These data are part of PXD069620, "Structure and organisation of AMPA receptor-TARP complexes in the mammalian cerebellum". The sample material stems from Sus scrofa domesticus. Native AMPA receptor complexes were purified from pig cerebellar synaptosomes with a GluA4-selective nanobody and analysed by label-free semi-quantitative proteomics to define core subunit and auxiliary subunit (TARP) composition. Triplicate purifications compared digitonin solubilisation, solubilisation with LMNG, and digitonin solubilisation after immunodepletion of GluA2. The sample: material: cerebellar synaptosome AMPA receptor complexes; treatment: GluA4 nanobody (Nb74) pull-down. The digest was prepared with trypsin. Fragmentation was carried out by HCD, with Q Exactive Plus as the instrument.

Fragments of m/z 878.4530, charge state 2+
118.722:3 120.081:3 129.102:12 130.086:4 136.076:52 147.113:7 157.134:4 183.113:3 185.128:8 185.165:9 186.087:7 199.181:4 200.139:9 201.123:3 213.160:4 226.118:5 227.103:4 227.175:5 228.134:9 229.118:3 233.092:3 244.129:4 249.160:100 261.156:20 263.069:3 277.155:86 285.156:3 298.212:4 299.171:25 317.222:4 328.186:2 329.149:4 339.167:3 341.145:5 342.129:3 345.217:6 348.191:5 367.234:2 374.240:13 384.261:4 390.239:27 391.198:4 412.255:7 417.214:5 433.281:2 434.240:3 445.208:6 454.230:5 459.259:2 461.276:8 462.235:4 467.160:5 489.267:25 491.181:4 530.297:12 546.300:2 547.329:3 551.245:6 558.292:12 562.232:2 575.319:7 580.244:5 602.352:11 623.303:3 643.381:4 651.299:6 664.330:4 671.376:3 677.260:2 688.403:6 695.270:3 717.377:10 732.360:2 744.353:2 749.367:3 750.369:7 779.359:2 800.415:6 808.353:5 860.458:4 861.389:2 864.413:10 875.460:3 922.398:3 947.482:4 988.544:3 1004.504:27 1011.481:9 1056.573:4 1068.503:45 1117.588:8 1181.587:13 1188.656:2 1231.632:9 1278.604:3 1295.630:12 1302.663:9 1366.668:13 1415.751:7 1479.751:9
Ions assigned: {"y1 +K": 147.113, "y2 +N": 261.156, "y3 +L": 374.240, "y4 +D": 489.267, "y5 +I": 602.352, "y6 +D": 717.377, "y7 +M(ox)": 864.413, "y8 +F": 1011.481, "y9 +G": 1068.503, "y10 +L": 1181.587, "y11 +N": 1295.630, "y12 +A": 1366.668, "y13 +L": 1479.751, "b2 +YI": 277.155, "b3 +L": 390.239, "b4 +A": 461.276, "b5 +N": 575.319, "b6 +L": 688.403, "y1-H2O": 129.102, "y1-NH3": 130.086, "y2-NH3": 244.129, "y7-CH4SO": 800.415, "y8-CH4SO": 947.482, "y9-CH4SO": 1004.504, "y10-CH4SO": 1117.588, "y11-CH4SO": 1231.632, "y11-NH3": 1278.604, "y12-CH4SO": 1302.663, "y13-CH4SO": 1415.751, "b5-NH3": 558.292, "b6-NH3": 671.376, "b8-NH3": 875.460, "a2": 249.160, "a4": 433.281, "int LA-CO": 157.134, "int LA": 185.128, "int AN": 186.087, "int IL-CO": 199.181, "int NL-CO": 200.139, "int DI-CO": 201.123, "int IL": 227.175, "int NL": 228.134, "int DI": 229.118, "int M(ox)D": 263.069, "int NLG": 285.156, "int ILA": 298.212, "int LAN": 299.171, "int ILAN": 412.255, "int GFM(ox)D": 467.160, "int M(ox)DID": 491.181, "imm F": 120.081, "imm Y": 136.076}
Peptide candidates:
* YILANLGFM(ox)DIDLNK, probability 99%
Formula: C80H126N18O24S
Precursor mass error: +0.1 ppm
Backbone bonds with an ion: 13 of 14
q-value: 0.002
Order not shown by the fragments: Y1-I2